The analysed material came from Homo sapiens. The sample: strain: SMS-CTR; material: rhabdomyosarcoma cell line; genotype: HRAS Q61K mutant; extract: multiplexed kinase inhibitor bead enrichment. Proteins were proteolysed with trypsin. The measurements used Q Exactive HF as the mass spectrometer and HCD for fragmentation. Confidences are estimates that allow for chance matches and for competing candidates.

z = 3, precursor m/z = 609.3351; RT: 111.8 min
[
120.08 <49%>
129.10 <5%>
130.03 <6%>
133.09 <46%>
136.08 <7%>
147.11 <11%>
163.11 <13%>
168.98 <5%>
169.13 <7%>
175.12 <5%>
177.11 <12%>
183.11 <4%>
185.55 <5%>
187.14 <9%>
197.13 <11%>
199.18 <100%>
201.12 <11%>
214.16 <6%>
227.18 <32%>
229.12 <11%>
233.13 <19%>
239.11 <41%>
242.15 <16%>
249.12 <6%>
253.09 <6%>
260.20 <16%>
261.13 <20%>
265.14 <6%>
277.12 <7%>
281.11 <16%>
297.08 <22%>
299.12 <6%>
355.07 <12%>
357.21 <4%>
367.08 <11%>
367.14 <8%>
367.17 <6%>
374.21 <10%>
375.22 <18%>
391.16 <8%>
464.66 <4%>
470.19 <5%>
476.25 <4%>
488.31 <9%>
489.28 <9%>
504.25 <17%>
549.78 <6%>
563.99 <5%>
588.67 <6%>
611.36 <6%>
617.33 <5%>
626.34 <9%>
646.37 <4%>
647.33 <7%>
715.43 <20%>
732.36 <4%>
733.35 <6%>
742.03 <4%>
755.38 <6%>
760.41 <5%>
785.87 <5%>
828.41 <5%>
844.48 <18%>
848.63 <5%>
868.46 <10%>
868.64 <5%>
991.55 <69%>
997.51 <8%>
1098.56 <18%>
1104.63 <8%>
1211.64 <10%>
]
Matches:
1) M[Oxidation]LIQILTELEHSGIGR, probability 0.90
Modified residues: oxidation on M1
Calculated mass: 1824.9768 Da
Precursor mass error: +3.7 ppm
Share of listed intensity explained: 15%
Bonds covered: 10 of 15
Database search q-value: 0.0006
Organism: Homo sapiens
Neutral mass: 1824.983 Da
Order not shown by the fragments: M1-L2, Q4-I5, S12-G15
Annotated peaks: 175.12 -> y1, 197.13 -> b2-64, 233.13 -> a2, 261.13 -> b2, 374.21 -> b3, 489.28 -> y5, 549.78 -> y10^2, 626.34 -> y6, 755.38 -> y7, 868.46 -> y8, 997.51 -> y9, 1098.56 -> y10, 1211.64 -> y11